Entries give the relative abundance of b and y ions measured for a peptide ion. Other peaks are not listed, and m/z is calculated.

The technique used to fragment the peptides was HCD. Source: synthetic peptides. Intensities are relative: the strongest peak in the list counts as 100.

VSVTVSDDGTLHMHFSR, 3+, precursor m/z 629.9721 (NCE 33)
picco 175.119 int. 100 <y1>; picco 187.108 int. 41 <b2>; picco 262.151 int. 13 <y2>; picco 286.176 int. 5 <b3>; picco 387.224 int. 11 <b4>;
picco 407.693 int. 13 <y6 2+>; picco 409.219 int. 33 <y3>; picco 464.235 int. 8 <y7 2+>; picco 514.758 int. 3 <y8 2+>; picco 543.269 int. 40 <y9 2+>;
picco 546.278 int. 41 <y4>; picco 573.324 int. 3 <b6>; picco 600.783 int. 27 <y10 2+>; picco 658.296 int. 18 <y11 2+>; picco 677.319 int. 51 <y5>;
picco 701.812 int. 90 <y12 2+>; picco 751.346 int. 47 <y13 2+>; picco 801.870 int. 46 <y14 2+>; picco 803.378 int. 8 <b8>; picco 814.378 int. 52 <y6>;
picco 851.404 int. 9 <y15 2+>; picco 894.920 int. 9 <y16 2+>; picco 927.462 int. 23 <y7>; picco 1028.509 int. 8 <y8>; picco 1085.531 int. 40 <y9>;
picco 1200.558 int. 14 <y10>; picco 1315.585 int. 11 <y11>; picco 1402.617 int. 38 <y12>; picco 1501.685 int. 5 <y13>

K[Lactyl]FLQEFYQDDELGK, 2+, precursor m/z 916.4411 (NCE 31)
picco 147.113 int. 8 <y1>; picco 204.134 int. 40 <y2>; picco 317.218 int. 18 <y3>; picco 348.192 int. 100 <b2>; picco 446.261 int. 12 <y4>;
picco 461.276 int. 63 <b3>; picco 561.288 int. 18 <y5>; picco 589.334 int. 7 <b4>; picco 636.301 int. 1 <b9 2+>; picco 676.315 int. 25 <y6>;
picco 686.307 int. 2 <y11 2+>; picco 718.377 int. 8 <b5>; picco 742.849 int. 2 <y12 2+>; picco 804.373 int. 21 <y7>; picco 865.445 int. 3 <b6>;
picco 967.437 int. 35 <y8>; picco 1028.509 int. 3 <b7>; picco 1114.505 int. 33 <y9>; picco 1156.567 int. 2 <b8>; picco 1243.548 int. 35 <y10>;
picco 1271.594 int. 1 <b9>; picco 1371.606 int. 15 <y11>; picco 1386.621 int. 1 <b10>; picco 1484.690 int. 24 <y12>; picco 1631.759 int. 4 <y13>

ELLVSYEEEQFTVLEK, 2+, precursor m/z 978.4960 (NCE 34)
picco 147.113 int. 31 <y1>; picco 243.134 int. 100 <b2>; picco 276.155 int. 15 <y2>; picco 356.218 int. 36 <b3>; picco 389.239 int. 24 <y3>;
picco 488.308 int. 10 <y4>; picco 589.356 int. 16 <y5>; picco 736.424 int. 8 <y6>; picco 993.525 int. 10 <y8>; picco 1122.568 int. 17 <y9>;
picco 1251.610 int. 20 <y10>; picco 1414.674 int. 15 <y11>; picco 1501.706 int. 42 <y12>; picco 1600.774 int. 14 <y13>

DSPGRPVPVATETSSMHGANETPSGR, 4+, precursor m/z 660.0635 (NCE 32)
picco 175.119 int. 11 <y1>; picco 203.066 int. 49 <b2>; picco 208.616 int. 13 <y4 2+>; picco 232.140 int. 6 <y2>; picco 259.140 int. 3 <y5 2+>;
picco 300.119 int. 7 <b3>; picco 305.651 int. 6 <b6 2+>; picco 319.172 int. 11 <y3>; picco 323.661 int. 1 <y6 2+>; picco 355.185 int. 13 <b7 2+>;
picco 357.140 int. 1 <b4>; picco 403.711 int. 76 <b8 2+>; picco 416.225 int. 92 <y4>; picco 453.246 int. 16 <b9 2+>; picco 488.764 int. 27 <b10 2+>;
picco 513.242 int. 46 <b5>; picco 517.273 int. 33 <y5>; picco 539.288 int. 6 <b11 2+>; picco 554.578 int. 2 <y16 3+>; picco 578.762 int. 12 <y11 2+>;
picco 603.809 int. 1 <b12 2+>; picco 610.294 int. 10 <b6>; picco 622.278 int. 18 <y12 2+>; picco 643.630 int. 8 <y19 3+>; picco 646.315 int. 8 <y6>;
picco 665.794 int. 44 <y13 2+>; picco 709.363 int. 81 <b7>; picco 716.318 int. 100 <y14 2+>; picco 741.365 int. 1 <b15 2+>; picco 760.358 int. 30 <y7>;
picco 761.038 int. 1 <y22 3+>; picco 780.045 int. 7 <y23 3+>; picco 780.839 int. 50 <y15 2+>; picco 812.396 int. 55 <y24 3+>; picco 831.363 int. 62 <y16 2+>;
picco 841.407 int. 1 <y25 3+>; picco 866.881 int. 68 <y17 2+>; picco 888.417 int. 72 <y9>; picco 905.484 int. 34 <b9>; picco 916.416 int. 7 <y18 2+>;
picco 964.942 int. 9 <y19 2+>; picco 976.521 int. 34 <b10>; picco 996.466 int. 1 <b20 2+>; picco 1014.476 int. 1 <y20 2+>; picco 1025.476 int. 35 <y10>;
picco 1060.987 int. 1 <b21 2+>; picco 1063.003 int. 4 <y21 2+>; picco 1077.569 int. 2 <b11>; picco 1156.516 int. 4 <y11>; picco 1203.553 int. 1 <b24 2+>;
picco 1243.548 int. 5 <y12>; picco 1330.580 int. 3 <y13>; picco 1431.628 int. 4 <y14>

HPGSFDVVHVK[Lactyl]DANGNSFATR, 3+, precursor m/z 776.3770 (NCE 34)
picco 175.119 int. 56 <y1>; picco 235.119 int. 100 <b2>; picco 276.167 int. 4 <y2>; picco 347.204 int. 5 <y3>; picco 420.206 int. 10 <b8 2+>;
picco 488.735 int. 21 <b9 2+>; picco 494.272 int. 6 <y4>; picco 538.270 int. 6 <b10 2+>; picco 581.304 int. 9 <y5>; picco 641.268 int. 5 <b6>;
picco 695.347 int. 7 <y6>; picco 731.360 int. 10 <b13 2+>; picco 740.336 int. 14 <b7>; picco 752.369 int. 66 <y7>; picco 839.405 int. 44 <b8>;
picco 937.449 int. 11 <y9>; picco 976.464 int. 5 <b9>; picco 1047.006 int. 9 <y19 2+>; picco 1052.476 int. 12 <y10>; picco 1095.532 int. 14 <y20 2+>;
picco 1252.592 int. 17 <y11>; picco 1351.660 int. 10 <y12>; picco 1488.719 int. 8 <y13>

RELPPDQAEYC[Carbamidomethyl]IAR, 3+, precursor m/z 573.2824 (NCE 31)
picco 175.119 int. 84 <y1>; picco 246.156 int. 27 <y2>; picco 248.648 int. 8 <b4 2+>; picco 260.139 int. 12 <y4 2+>; picco 286.151 int. 8 <b2>;
picco 341.671 int. 12 <y5 2+>; picco 354.687 int. 1 <b6 2+>; picco 359.240 int. 14 <y3>; picco 399.235 int. 100 <b3>; picco 418.717 int. 21 <b7 2+>;
picco 454.235 int. 19 <b8 2+>; picco 496.288 int. 33 <b4>; picco 519.271 int. 28 <y4>; picco 682.334 int. 55 <y5>; picco 708.367 int. 16 <b6>;
picco 736.846 int. 5 <b12 2+>; picco 811.377 int. 28 <y6>; picco 836.426 int. 3 <b7>; picco 882.414 int. 37 <y7>; picco 907.463 int. 15 <b8>;
picco 1010.472 int. 3 <y8>; picco 1036.506 int. 7 <b9>; picco 1222.552 int. 3 <y10>

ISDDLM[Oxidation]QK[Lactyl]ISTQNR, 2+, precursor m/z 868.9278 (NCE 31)
picco 175.119 int. 100 <y1>; picco 201.123 int. 18 <b2>; picco 289.162 int. 18 <y2>; picco 316.150 int. 9 <b3>; picco 417.220 int. 8 <y3>;
picco 431.177 int. 29 <b4>; picco 518.268 int. 16 <y4>; picco 544.261 int. 2 <b5>; picco 605.300 int. 78 <y5>; picco 711.356 int. 6 <y11 2+>;
picco 718.384 int. 42 <y6>; picco 812.386 int. 2 <y13 2+>; picco 819.355 int. 5 <b7>; picco 918.500 int. 36 <y7>; picco 1019.471 int. 3 <b8>;
picco 1046.559 int. 26 <y8>; picco 1193.594 int. 10 <y9>; picco 1306.678 int. 1 <y10>; picco 1421.705 int. 2 <y11>; picco 1448.694 int. 1 <b12>;
picco 1536.732 int. 1 <y12>

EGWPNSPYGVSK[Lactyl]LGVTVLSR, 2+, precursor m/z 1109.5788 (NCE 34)
picco 175.119 int. 100 <y1>; picco 375.235 int. 31 <y3>; picco 575.351 int. 25 <y5>; picco 731.441 int. 27 <y7>; picco 768.331 int. 76 <b7>;
picco 844.525 int. 30 <y8>; picco 1131.673 int. 37 <y10>; picco 1287.763 int. 22 <y12>; picco 1547.879 int. 18 <y14>

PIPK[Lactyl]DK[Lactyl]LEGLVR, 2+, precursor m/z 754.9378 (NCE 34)
picco 175.119 int. 12 <y1>; picco 211.144 int. 8 <b2>; picco 274.187 int. 2 <y2>; picco 308.197 int. 1 <b3>; picco 444.293 int. 10 <y4>;
picco 573.336 int. 7 <y5>; picco 601.343 int. 6 <y9 2+>; picco 649.869 int. 100 <y10 2+>; picco 686.420 int. 7 <y6>; picco 706.411 int. 1 <y11 2+>;
picco 886.536 int. 14 <y7>; picco 1001.563 int. 31 <y8>; picco 1201.679 int. 15 <y9>; picco 1298.731 int. 65 <y10>